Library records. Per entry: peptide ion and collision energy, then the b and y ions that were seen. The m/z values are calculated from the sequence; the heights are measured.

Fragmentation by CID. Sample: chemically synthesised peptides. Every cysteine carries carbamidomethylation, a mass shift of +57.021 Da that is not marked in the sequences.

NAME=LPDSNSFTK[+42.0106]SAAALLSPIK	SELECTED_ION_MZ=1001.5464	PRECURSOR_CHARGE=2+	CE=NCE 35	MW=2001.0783
Product m/z    Abundance      Ion
--------------------------------------------
326.171        4              b3
357.250        26             y3
413.203        8              b4
442.284        1              y9²⁺
444.282        51             y4
485.800        4              y10²⁺
516.753        3              b9²⁺
527.246        13             b5
557.366        24             y5
560.269        2              b10²⁺
595.788        11             b11²⁺
614.278        7              b6
621.377        11             y12²⁺
631.307        16             b12²⁺
666.825        13             b13²⁺
670.450        38             y6
694.911        4              y13²⁺
723.367        12             b14²⁺
738.427        8              y14²⁺
741.487        26             y7
761.346        2              b7
779.909        7              b15²⁺
795.448        7              y15²⁺
812.524        38             y8
823.425        20             b16²⁺
838.965        11             y16²⁺
862.394        19             b8
871.952        19             b17²⁺
883.561        35             y9
896.478        39             y17²⁺
928.494        25             b18²⁺
945.004        54             y18²⁺
970.593        100            y10
1032.500       11             b9
1119.532       9              b10
1140.699       33             y11
1190.569       3              b11
1241.746       86             y12
1261.606       9              b12
1332.643       23             b13
1388.815       46             y13
1445.727       18             b14
1475.847       24             y14
1558.811       19             b15
1589.890       18             y15
1645.843       8              b16
1676.922       14             y16
1742.896       6              b17
1791.949       6              y17
1855.980       9              b18
1889.001       1              y18

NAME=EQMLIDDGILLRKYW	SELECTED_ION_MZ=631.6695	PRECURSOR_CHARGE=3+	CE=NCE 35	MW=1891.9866
Product m/z    Abundance      Ion
--------------------------------------------
205.097        2              y1
439.766        2              y6²⁺
524.819        6              y8²⁺
582.332        6              y9²⁺
615.317        3              b5
639.846        47             y10²⁺
696.388        100            y11²⁺
752.930        33             y12²⁺
765.441        1              y5
818.450        28             y13²⁺
844.956        2              b14²⁺
845.371        3              b7
878.525        2              y6

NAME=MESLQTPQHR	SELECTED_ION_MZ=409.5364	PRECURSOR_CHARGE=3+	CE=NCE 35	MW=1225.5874
Product m/z    Abundance      Ion
--------------------------------------------
261.090        14             b2
269.148        4              y4²⁺
319.672        1              y5²⁺
383.701        3              y6²⁺
440.236        4              y3
483.759        100            y8²⁺
537.289        7              y4
548.281        27             y9²⁺
589.265        2              b5
638.337        2              y5

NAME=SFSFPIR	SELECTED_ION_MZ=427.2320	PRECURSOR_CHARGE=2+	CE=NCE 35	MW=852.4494
Product m/z    Abundance      Ion
--------------------------------------------
235.108        40             b2
310.182        1              y5²⁺
322.140        7              b3
383.716        1              y6²⁺
385.256        15             y3
469.208        3              b4
532.324        12             y4
619.356        100            y5

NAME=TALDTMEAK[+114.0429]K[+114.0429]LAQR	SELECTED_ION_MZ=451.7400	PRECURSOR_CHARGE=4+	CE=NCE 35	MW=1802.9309
Product m/z    Abundance      Ion
--------------------------------------------
173.092        10             b2
175.119        2              y1
244.153        1              y4²⁺
286.176        3              b3
303.178        12             y2
324.530        1              y6³⁺
348.209        2              y7³⁺
365.222        8              y5²⁺
374.215        18             y3
391.223        3              y8³⁺
401.203        7              b4
434.903        4              y9³⁺
439.887        5              b10³⁺
468.586        6              y10³⁺
477.582        3              b11³⁺
486.291        12             y6²⁺
487.299        10             y4
501.261        3              b12³⁺
502.251        13             b5
506.928        10             y11³⁺
521.809        25             y7²⁺
538.258        2              b9²⁺
543.947        2              b13³⁺
544.623        100            y12³⁺
568.302        13             y13³⁺
586.331        36             y8²⁺
633.291        5              b6
651.851        5              y9²⁺
659.327        2              b10²⁺
702.375        14             y10²⁺
729.437        2              y5
751.388        1              b12²⁺
759.888        7              y11²⁺
762.334        3              b7

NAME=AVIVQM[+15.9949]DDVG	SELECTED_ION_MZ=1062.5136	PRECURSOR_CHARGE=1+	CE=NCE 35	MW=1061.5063
Product m/z    Abundance      Ion
--------------------------------------------
552.197        1              y5
658.359        4              b6
680.256        8              y6
773.386        4              b7
779.324        5              y7
888.413        22             b8
892.408        4              y8
987.482        100            b9

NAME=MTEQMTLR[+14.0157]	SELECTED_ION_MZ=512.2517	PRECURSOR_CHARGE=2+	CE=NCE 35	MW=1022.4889
Product m/z    Abundance      Ion
--------------------------------------------
189.135        29             y1
233.095        31             b2
267.657        2              y4²⁺
302.219        26             y2
331.686        3              y5²⁺
362.138        14             b3
396.208        22             y6²⁺
403.266        53             y3
446.731        36             y7²⁺
490.197        55             b4
534.307        63             y4
621.237        21             b5
662.365        70             y5
722.285        7              b6
791.408        100            y6
835.369        21             b7
892.456        33             y7

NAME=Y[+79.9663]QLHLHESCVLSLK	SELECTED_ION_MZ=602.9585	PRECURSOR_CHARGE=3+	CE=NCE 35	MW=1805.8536
Product m/z    Abundance      Ion
--------------------------------------------
260.197        4              y2
311.623        1              b4²⁺
347.229        8              y3
360.210        5              y6²⁺
368.165        1              b5²⁺
372.096        22             b2
403.726        3              y7²⁺
436.694        27             b6²⁺
460.313        10             y4
468.247        8              y8²⁺
485.180        9              b3
501.216        32             b7²⁺
536.776        17             y9²⁺
544.732        19             b8²⁺
559.381        19             y5
593.318        100            y10²⁺
622.238        9              b4
624.747        8              b9²⁺
661.848        49             y11²⁺
674.281        15             b10²⁺
718.390        76             y12²⁺
719.412        22             y6
730.823        12             b11²⁺
735.323        11             b5
774.339        11             b12²⁺
782.419        4              y13²⁺
806.444        28             y7
830.881        20             b13²⁺
872.381        11             b6
935.487        19             y8
1001.424       3              b7
1072.546       9              y9
1185.630       2              y10

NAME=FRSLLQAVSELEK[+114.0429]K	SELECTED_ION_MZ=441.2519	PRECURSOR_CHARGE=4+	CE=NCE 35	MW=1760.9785
Product m/z    Abundance      Ion
--------------------------------------------
173.436        2              y3³⁺
252.650        1              b4²⁺
309.192        19             b5²⁺
316.192        9              y4²⁺
339.857        6              y8³⁺
373.221        54             b6²⁺
380.714        1              y5²⁺
382.544        26             y9³⁺
389.251        5              y2
391.209        1              b3
408.740        19             b7²⁺
420.238        5              y10³⁺
424.230        36             y6²⁺
458.274        9              b8²⁺
473.764        47             y7²⁺
486.944        1              y12³⁺
501.790        1              b9²⁺
504.293        13             b4
509.282        100            y8²⁺
518.293        6              y3
566.311        5              b10²⁺
573.312        22             y9²⁺
617.377        16             b5
629.854        1              y10²⁺
631.377        4              y4
686.396        2              y11²⁺
687.375        1              b12²⁺
745.436        3              b6
760.420        2              y5
816.473        2              b7
847.452        5              y6

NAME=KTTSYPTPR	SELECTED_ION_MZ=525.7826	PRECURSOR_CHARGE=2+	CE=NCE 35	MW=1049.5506
Product m/z    Abundance      Ion
--------------------------------------------
175.119        1              y1
209.618        2              b4²⁺
230.150        8              b2
272.172        5              y2
331.198        2              b3
373.219        3              y3
411.211        3              y7²⁺
418.230        5              b4
438.727        1              b8²⁺
461.735        9              y8²⁺
470.272        77             y4
581.293        22             b5
633.336        39             y5
678.346        3              b6
720.367        23             y6
779.393        5              b7
821.415        62             y7
876.446        1              b8
922.463        100            y8